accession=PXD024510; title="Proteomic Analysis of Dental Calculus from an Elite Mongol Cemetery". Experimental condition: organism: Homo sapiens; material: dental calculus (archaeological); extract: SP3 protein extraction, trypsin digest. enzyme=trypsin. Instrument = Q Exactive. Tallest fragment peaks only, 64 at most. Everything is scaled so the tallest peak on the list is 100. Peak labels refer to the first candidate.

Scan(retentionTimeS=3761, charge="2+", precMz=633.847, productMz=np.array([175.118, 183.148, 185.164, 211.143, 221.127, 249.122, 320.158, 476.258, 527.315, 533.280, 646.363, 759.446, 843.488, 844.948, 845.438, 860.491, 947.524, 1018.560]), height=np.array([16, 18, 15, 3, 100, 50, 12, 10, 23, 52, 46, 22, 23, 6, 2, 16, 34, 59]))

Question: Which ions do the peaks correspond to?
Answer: 175.118 = y1, 476.258 = y4, 533.280 = y5, 646.363 = y6, 759.446 = y7, 860.491 = y8, 947.524 = y9, 1018.560 = y10, 249.122 = b2, 320.158 = b3, 221.127 = a2

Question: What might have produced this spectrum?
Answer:
1. TFASTLIGGPFR	99%

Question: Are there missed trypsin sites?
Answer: The peptide contains none.